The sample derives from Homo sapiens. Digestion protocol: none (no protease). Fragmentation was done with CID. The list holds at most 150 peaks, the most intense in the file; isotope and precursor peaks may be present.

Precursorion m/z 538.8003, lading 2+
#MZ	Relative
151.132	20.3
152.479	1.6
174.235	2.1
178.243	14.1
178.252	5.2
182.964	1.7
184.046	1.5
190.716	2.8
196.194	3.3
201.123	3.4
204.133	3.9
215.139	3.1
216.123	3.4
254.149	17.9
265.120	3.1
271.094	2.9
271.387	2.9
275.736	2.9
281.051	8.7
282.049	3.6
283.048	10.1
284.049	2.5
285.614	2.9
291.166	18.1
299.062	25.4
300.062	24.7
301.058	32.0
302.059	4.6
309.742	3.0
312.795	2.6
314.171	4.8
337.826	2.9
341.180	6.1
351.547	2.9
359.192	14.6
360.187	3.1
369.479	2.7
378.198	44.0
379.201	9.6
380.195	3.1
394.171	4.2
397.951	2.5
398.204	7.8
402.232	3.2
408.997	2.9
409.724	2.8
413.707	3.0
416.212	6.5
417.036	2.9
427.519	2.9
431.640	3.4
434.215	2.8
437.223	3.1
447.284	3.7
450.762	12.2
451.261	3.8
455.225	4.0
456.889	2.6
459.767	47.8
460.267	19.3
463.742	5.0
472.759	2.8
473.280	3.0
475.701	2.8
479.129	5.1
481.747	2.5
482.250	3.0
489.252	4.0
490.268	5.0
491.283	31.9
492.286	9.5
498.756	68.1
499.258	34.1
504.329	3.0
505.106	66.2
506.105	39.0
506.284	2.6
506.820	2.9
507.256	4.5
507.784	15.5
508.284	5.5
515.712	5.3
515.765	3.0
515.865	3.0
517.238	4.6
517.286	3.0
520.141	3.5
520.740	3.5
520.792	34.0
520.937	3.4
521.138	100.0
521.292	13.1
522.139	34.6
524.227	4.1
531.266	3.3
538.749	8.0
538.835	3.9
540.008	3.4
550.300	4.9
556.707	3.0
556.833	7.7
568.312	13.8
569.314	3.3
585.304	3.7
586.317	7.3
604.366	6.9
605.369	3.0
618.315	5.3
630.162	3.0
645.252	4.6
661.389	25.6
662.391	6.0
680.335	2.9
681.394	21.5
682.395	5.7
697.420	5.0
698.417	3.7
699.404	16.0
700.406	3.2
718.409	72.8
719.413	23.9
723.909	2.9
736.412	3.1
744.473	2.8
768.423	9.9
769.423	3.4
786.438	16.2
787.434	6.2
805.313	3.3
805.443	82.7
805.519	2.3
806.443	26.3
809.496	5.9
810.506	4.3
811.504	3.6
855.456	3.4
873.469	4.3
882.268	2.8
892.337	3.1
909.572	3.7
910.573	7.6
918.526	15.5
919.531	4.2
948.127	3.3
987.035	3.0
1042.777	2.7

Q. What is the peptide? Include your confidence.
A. GTLSGGILSSGK
Confidence in the match: 99%

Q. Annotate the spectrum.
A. int LS at 201.12 | y2 at 204.13 | int TL at 215.14 | b3-H2O at 254.15 | y3 at 291.17 | b4-H2O at 341.18 | b4 at 359.19 | y4-H2O at 360.19 | y4 at 378.20 | y4+i at 379.20 | b5-H2O at 398.20 | b5 at 416.21 | y10-H2O²⁺ at 450.76 | y10-H2O²⁺+i at 451.26 | b6-H2O at 455.23 | y10²⁺ at 459.77 | y10²⁺+i at 460.27 | y5 at 491.28 | y5+i at 492.29 | b7-H2O at 568.31 | b7-H2O+i at 569.31 | b7 at 586.32 | y6 at 604.37 | y6+i at 605.37 | y7 at 661.39 | y7+i at 662.39 | b8-H2O at 681.39 | b8-H2O+i at 682.40 | b8 at 699.40 | b8+i at 700.41 | y8 at 718.41 | y8+i at 719.41 | b9-H2O at 768.42 | b9-H2O+i at 769.42 | b9 at 786.44 | y9 at 805.44 | y9+i at 806.44 | b10-H2O at 855.46 | b10 at 873.47 | y10 at 918.53 | y10+i at 919.53

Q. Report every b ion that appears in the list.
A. b4, b5, b7, b8, b9 and b10.